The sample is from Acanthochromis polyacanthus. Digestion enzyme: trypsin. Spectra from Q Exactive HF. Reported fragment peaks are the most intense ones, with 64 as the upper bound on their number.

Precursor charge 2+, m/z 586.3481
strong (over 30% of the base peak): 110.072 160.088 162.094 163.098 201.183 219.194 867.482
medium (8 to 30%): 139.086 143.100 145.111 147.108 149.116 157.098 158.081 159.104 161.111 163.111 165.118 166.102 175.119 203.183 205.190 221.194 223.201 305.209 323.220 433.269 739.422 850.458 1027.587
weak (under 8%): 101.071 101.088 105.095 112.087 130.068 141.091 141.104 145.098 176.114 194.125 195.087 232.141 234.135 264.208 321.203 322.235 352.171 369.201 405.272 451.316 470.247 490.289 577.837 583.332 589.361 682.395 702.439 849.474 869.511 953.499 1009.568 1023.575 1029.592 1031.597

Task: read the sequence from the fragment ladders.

Precursor record: m/z 586.3481 | charge 2+ | neutral mass 1170.682 Da.

The y series goes from the C-terminus, and its starting value is water plus a proton (19.018):
y1 175.119: +156.101 = R
y2 232.141: +57.022 = G
y3 369.201: +137.060 = H
y4 470.247: +101.046 = T
y5 583.332: +113.085 = L/I
y6 682.395: +99.063 = V
y7 739.422: +57.027 = G
Mass difference, last y ion to MH+: 432.27 = Q with the terminal +304.21

Stepping through the b ions from the N-terminus, beginning from a proton (1.007):
b1 433.269: +432.262 = Q with the terminal +304.21
b2 490.289: +57.020 = G
b3 589.361: +99.072 = V
b4 702.439: +113.078 = L/I

We match the spectrum to (+304.21)-QGVLTHGR, calculated mass 1170.678 Da. The steps do not tell L from I, so the letters chosen there are not shown by the ladders.

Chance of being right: 99%
Matched peaks:
175.119  y1
232.141  y2
369.201  y3
470.247  y4
583.332  y5
682.395  y6
739.422  y7
433.269  b1
490.289  b2
589.361  b3
702.439  b4
352.171  y3-NH3
405.272  a1
577.837  precursor-NH3^2
101.071  imm(Q)
110.072  imm(H)
112.087  imm(R-NH3)